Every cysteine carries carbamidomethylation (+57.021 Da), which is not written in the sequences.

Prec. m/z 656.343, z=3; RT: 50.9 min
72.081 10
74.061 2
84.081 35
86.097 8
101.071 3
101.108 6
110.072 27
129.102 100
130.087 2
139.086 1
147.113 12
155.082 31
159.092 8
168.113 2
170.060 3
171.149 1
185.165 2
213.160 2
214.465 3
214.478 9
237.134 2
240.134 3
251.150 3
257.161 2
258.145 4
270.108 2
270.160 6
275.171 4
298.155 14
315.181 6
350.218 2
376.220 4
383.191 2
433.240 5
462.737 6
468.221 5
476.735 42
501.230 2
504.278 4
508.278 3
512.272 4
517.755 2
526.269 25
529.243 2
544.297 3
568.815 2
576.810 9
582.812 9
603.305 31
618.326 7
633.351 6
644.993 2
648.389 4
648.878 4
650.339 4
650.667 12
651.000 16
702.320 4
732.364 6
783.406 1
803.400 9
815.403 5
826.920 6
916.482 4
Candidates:
* KWSGNELHVLANNAGTQK	99%
PTMs: none
Calculated monoisotopic mass: 1966.0021 Da
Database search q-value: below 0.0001
Organism: Cryptococcus neoformans
Peak annotations:
129.102  y1-H2O
476.735  b8²⁺
84.081  imm. K-NH3
110.072  imm. H
526.269  b9²⁺
651.000  prec-NH3³⁺+i
298.155  b2-NH3
147.113  y1
650.667  prec-NH3³⁺
72.081  imm. V
576.810  y11²⁺
582.812  b10²⁺
803.400  y8
86.097  imm. L/I
159.092  imm. W
618.326  y6
732.364  y7
101.108  a1
826.920  y16²⁺
633.351  y12²⁺
315.181  b2
468.221  b8-NH3²⁺
815.403  b7
433.240  y4
258.145  y2-NH3
504.278  y5
702.320  b6
275.171  y2
376.220  y3
650.339  prec-H2O³⁺
916.482  y9
508.278  y10²⁺
251.150  internal LH
101.071  imm. Q
130.087  y1-NH3
257.161  y2-H2O
185.165  internal VL-CO
517.755  b9-NH3²⁺
350.218  internal LHV
213.160  internal VL
237.134  internal HV
74.061  y1²⁺
783.406  y15²⁺

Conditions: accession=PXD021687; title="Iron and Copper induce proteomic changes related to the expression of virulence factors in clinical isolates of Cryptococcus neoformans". The sample was taken from Cryptococcus neoformans VNI. The sample: strain: clinical isolate 2807 (VNI); material: cytoplasmic protein extract of yeast cells; medium: minimal medium. Digestion protease: trypsin. For these measurements the instrument was Q Exactive HF.